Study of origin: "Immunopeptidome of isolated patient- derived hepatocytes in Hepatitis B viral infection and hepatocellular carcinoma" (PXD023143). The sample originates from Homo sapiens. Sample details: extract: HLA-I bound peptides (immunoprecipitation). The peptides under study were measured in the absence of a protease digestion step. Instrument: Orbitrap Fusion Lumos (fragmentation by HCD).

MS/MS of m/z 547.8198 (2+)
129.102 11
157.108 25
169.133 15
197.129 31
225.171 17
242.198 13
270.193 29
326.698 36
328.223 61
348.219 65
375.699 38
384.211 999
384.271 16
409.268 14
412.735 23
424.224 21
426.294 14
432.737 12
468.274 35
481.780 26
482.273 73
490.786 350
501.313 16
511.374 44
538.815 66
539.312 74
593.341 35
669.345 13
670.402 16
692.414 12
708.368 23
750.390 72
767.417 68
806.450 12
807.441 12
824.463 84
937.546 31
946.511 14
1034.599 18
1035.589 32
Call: RLRPEDPVL
How sure: confident, 99%
PTMs: none | Molecular formula: C48H83N15O14 | Theoretical neutral mass: 1093.6244 Da | Precursor mass error: +0.6 ppm | Explained intensity: 65% | Backbone bonds with an ion: 6 of 8 | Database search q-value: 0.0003 | Species: Homo sapiens
Fragment assignments: 169.133 is int. PV-CO; 197.129 is int. PV; 242.198 is a2; 270.193 is b2; 326.698 is b5^2+; 328.223 is y3; 375.699 is b6-NH3^2+; 384.211 is b6^2+; 409.268 is b3-NH3; 424.224 is b7-NH3^2+; 426.294 is b3; 432.737 is b7^2+; 482.273 is b8^2+; 538.815 is p-H2O^2+; 539.312 is p-NH3^2+; 669.345 is y6; 750.390 is b6-NH3; 767.417 is b6; 807.441 is y7-H2O; 946.511 is b8-NH3